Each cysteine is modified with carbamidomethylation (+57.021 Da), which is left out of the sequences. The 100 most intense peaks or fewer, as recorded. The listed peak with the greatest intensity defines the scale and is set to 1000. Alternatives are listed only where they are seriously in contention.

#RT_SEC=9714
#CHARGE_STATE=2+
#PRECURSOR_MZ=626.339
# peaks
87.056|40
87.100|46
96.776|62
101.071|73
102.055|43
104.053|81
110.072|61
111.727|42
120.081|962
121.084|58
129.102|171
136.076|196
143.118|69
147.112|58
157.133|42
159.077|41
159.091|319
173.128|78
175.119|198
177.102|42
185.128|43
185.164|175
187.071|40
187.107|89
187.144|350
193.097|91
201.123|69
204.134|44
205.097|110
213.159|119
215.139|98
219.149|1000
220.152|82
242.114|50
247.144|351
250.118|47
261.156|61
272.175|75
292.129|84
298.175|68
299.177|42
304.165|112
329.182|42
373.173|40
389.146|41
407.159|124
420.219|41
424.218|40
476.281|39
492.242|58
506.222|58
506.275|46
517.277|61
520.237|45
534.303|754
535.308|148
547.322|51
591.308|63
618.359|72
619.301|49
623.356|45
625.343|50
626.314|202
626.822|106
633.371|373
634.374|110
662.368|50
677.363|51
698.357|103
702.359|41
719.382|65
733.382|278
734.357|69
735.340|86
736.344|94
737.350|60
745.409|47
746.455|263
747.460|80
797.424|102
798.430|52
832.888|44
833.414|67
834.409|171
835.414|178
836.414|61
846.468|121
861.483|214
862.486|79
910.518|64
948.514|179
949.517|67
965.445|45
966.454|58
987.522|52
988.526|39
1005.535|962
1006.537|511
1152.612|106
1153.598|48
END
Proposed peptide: VFGSDIVPYVR (confident)
PTMs: none; Molecular formula: C59H90N14O16; Calculated mass: 1250.6659 Da; Intensity explained: 60%; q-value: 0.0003; Observed mass: 1250.663 Da
Peak labels: 120.081 imm(F) | 121.084 imm(F) iso1 | 136.076 imm(Y) | 175.119 y1 | 177.102 internal FG-28 | 185.164 internal IV-28 | 205.097 internal FG | 213.159 internal IV | 219.149 a2 | 220.152 a2 iso1 | 247.144 b2 | 292.129 internal FGS | 304.165 b3 | 373.173 internal GSDI | 420.219 y3-17 | 506.222 b5 | 517.277 y4-17 | 534.303 y4 | 535.308 y4 iso1 | 619.301 b6 | 633.371 y5 | 634.374 y5 iso1 | 746.455 y6 | 747.460 y6 iso1 | 797.424 b8-18 | 798.430 b8-18 iso1 | 861.483 y7 | 862.486 y7 iso1 | 948.514 y8 | 949.517 y8 iso1 | 987.522 y9-18 | 988.526 y9-18 iso1 | 1005.535 y9 | 1006.537 y9 iso1 | 1152.612 y10

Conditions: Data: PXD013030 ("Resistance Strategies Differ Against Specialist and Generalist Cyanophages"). Recorded for this sample: organism: Synechococcus; treatment: cyanophage infection. The peptides come from proteins digested with trypsin. Spectra were recorded on Q Exactive using HCD fragmentation.